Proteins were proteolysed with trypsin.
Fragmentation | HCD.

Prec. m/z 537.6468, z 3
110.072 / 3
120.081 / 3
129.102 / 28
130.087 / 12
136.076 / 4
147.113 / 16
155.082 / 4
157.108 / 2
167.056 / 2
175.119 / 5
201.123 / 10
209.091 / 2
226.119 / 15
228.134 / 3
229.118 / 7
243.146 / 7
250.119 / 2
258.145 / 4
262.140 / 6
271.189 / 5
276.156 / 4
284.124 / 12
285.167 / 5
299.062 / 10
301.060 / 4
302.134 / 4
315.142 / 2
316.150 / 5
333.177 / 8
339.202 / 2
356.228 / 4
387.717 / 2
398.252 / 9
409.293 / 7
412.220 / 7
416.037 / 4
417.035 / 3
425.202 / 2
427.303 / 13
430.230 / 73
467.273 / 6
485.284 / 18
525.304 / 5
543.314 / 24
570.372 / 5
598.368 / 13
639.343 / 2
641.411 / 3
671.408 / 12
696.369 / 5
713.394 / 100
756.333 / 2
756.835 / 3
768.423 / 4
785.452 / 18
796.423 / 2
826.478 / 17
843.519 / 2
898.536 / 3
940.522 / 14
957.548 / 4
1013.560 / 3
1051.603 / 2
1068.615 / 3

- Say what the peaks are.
  - y1 +K, 147.113
- y2 +E, 276.156
- y3 +G, 333.177
- y4 +P, 430.230
- y5 +L, 543.314
- y6 +K, 671.408
- y7 +N, 785.452
- y8 +I, 898.536
- y9 +D, 1013.560
- b2 +RQ, 285.167
- b3 +L, 398.252
- b4 +S, 485.284
- b4²⁺, 243.146
- b5 +L, 598.368
- b6 +D, 713.394
- b7 +I, 826.478
- b8 +N, 940.522
- b9 +K, 1068.615
- y1-H2O, 129.102
- y1-NH3, 130.087
- y2-H2O, 258.145
- y3-NH3, 316.150
- y4-H2O, 412.220
- y5-H2O, 525.304
- y7-NH3, 768.423
- b4-H2O, 467.273
- b6-NH3, 696.369
- a5, 570.372
- internal PG, 155.082
- internal LS, 201.123
- internal IN, 228.134
- internal LD, 229.118
- internal PGE, 284.124
- internal INK, 356.228

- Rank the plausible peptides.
  #1 RQLSLDINKLPGEK	almost certain